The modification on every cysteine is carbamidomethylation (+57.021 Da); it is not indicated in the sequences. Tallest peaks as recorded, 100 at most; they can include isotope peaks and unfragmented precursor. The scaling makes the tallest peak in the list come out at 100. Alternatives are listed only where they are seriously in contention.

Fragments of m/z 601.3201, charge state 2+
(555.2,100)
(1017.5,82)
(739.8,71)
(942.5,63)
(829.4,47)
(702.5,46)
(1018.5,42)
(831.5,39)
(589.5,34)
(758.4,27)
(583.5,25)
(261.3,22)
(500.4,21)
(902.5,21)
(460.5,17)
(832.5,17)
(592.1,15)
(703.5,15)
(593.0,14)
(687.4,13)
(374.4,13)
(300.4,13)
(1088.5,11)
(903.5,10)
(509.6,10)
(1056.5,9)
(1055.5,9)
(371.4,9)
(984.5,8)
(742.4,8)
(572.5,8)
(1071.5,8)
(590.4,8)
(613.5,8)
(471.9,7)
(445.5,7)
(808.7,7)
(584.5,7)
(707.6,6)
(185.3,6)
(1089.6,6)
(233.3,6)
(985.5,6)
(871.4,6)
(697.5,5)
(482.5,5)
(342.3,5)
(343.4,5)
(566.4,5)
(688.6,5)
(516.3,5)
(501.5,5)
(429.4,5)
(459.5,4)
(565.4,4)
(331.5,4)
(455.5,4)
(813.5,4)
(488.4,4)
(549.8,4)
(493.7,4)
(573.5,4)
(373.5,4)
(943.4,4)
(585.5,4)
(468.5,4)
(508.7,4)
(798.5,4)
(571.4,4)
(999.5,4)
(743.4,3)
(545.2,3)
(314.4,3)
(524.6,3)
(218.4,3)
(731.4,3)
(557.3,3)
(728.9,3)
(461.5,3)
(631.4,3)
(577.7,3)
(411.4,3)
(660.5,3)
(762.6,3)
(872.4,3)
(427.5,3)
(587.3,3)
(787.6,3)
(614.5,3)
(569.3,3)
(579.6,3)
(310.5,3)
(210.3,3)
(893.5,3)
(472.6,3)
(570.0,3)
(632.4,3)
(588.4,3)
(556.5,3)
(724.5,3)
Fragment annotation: b2 at 185.3, b3 at 300.4, y3 at 331.5, b4 at 371.4, y4 at 460.5, y4 13C at 461.5, b5 at 500.4, b5 13C at 501.5, y9 2+ at 509.6, y5-H2O at 571.4, y5 at 589.5, y5 13C at 590.4, b6 at 613.5, b6 13C at 614.5, y6 at 702.5, y6 13C at 703.5, b7-H2O at 724.5, b7 at 742.4, b7 13C at 743.4, y7-H2O at 813.5, y7 at 831.5, y7 13C at 832.5, b8 at 871.4, b8 13C at 872.4, y8 at 902.5, y8 13C at 903.5, b9 at 984.5, b9 13C at 985.5, y9 at 1017.5, y9 13C at 1018.5, b10 at 1055.5, y10 at 1088.5, y10 13C at 1089.6
Rank 1: LADAELEELAK
Probability correct: 0.99
Lower-ranked matches: n/a
Modified residues: none | Formula: C52H88N12O20 | Intensity explained: 43% | Backbone bonds with an ion: 10 of 10 | From protein: Coiled-coil domain-containing protein (CHLRE_14g629500v5, A0A2K3CYL1) | Taxon: Chlamydomonas reinhardtii | Observed mass: 1200.626 Da | Residues whose order the peaks leave open: none

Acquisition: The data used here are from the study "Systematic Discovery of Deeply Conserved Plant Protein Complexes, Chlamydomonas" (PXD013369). Organism(s): Chlamydomonas reinhardtii. Recorded for this sample: run type: fraction series; material: whole cells; fraction: 50. The peptides come from proteins digested with trypsin. Tandem mass spectra were obtained by CID. MS2 resolution: low (0.5 m/z tolerance).